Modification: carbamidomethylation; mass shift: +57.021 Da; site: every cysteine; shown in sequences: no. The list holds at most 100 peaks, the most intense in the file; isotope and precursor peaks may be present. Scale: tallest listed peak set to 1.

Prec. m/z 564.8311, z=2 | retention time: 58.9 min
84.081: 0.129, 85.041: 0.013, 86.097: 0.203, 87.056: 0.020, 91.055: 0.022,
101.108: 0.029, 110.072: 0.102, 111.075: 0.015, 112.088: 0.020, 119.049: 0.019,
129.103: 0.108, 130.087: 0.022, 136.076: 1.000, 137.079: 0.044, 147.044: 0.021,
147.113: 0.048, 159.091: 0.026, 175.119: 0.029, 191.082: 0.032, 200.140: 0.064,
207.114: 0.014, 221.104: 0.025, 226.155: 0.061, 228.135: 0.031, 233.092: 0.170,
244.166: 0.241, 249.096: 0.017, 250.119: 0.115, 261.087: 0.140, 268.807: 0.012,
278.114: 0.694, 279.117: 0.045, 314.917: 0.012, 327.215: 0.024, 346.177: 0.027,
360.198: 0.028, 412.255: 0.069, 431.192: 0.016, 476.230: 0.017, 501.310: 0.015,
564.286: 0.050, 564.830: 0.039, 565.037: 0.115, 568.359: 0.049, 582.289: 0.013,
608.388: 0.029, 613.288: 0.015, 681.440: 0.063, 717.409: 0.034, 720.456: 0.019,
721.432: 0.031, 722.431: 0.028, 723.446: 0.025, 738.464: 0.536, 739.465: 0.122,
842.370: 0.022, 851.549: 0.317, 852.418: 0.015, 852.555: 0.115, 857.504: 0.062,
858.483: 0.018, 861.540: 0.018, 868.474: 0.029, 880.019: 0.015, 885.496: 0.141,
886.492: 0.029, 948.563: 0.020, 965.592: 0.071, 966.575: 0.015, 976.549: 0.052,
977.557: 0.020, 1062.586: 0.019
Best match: YNIGLRPAPK
P(correct): 99%
Not ruled out: none in contention
Theoretical neutral mass: 1127.6451 Da
Error: +2.2 ppm
Intensity explained: 82%
Bond coverage: 8 of 9
Protein match: Ribosomal protein L22p/L17e (LtaPh_2208300, A0A640KFR6)
Taxon: Leishmania tarentolae
Measured neutral mass: 1127.648 Da
Fragment matches:
147.113 → y1
244.166 → y2
412.255 → y4
568.359 → y5
681.440 → y6
738.464 → y7
851.549 → y8
965.592 → y9
278.114 → b2
717.409 → b6
885.496 → b8
129.103 → y1-18
130.087 → y1-17
226.155 → y2-18
721.432 → y7-17
948.563 → y9-17
261.087 → b2-17
431.192 → b4-17
868.474 → b8-17
250.119 → a2
857.504 → a8
564.830 → p^2
200.140 → int. NI-28
228.135 → int. NI
327.215 → int. GLR
84.081 → immonium K-17
86.097 → immonium L/I
87.056 → immonium N
101.108 → immonium K
112.088 → immonium R-17
136.076 → immonium Y
137.079 → immonium Y 13C
279.117 → b2 13C
722.431 → y7-17 13C
739.465 → y7 13C
852.555 → y8 13C
886.492 → b8 13C

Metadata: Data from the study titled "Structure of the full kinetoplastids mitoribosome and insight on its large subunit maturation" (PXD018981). Species listed for the study: Leishmania tarentolae and Trypanosoma cruzi cruzi. Digested with trypsin. Mass spectrometer: Q Exactive.